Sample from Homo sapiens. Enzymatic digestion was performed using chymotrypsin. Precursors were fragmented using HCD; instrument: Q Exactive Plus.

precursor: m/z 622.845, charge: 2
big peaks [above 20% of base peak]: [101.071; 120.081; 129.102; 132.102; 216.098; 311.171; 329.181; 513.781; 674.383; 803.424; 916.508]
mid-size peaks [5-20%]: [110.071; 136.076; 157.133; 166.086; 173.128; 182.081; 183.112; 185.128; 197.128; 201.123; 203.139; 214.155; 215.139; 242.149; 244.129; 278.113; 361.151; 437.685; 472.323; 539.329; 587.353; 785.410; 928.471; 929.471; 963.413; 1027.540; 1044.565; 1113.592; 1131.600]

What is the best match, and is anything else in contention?
LSQIESDRLAL (confident)

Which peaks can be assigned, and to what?
101.071	imm Q
132.102	y1
173.128	a2
183.112	b2-H2O
185.128	y2-H2O
201.123	b2
203.139	y2
214.155	int(QI-CO)
216.098	int(SQ)
242.149	int(QI)
311.171	b3-H2O
329.181	b3
472.323	y4
513.781	y9-H2O²⁺
587.353	y5
674.383	y6
785.410	y7-H2O
803.424	y7
916.508	y8
929.471	b8
1027.540	y9-NH3
1044.565	y9
1113.592	b10
1131.600	y10